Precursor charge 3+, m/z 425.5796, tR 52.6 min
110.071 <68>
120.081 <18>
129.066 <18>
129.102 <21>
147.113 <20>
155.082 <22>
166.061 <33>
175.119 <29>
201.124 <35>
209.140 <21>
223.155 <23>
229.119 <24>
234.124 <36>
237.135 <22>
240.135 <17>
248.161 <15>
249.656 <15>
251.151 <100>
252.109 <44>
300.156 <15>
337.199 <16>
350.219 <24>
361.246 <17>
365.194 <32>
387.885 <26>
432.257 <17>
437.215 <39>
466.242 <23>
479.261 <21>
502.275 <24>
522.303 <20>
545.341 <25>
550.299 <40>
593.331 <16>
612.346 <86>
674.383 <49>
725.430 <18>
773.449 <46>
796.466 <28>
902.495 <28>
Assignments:
ion	m/z
y1 +K	147.11
y2 +T	248.16
y3 +L	361.25
y4++ +H	249.66
y6 +GG	612.35
y7 +L	725.43
y8 +A	796.47
y11+++ +HVE	387.89
b2 +IH	251.15
b3 +V	350.22
b4 +E	479.26
b4++	240.14
b5 +A	550.30
y1-H2O	129.10
a2	223.16
a5	522.30
VE-CO internal	201.12
HV-CO internal	209.14
VE internal	229.12
HV internal	237.14
GGH internal	252.11
VEA internal	300.16
LGGH internal	365.19
HVEA internal	437.22
immonium H	110.07
Interpretation: IHVEALGGHLTK (very high)
Modifications: none
Molecular formula: C57H95N17O16
Bond coverage: 10 of 11
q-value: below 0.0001
Protein's organism: Mycobacterium tuberculosis
Residues the ladder does not order: none

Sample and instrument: The sample comes from Mycobacterium tuberculosis H37Rv. Proteins were digested with trypsin. Run on Orbitrap Eclipse.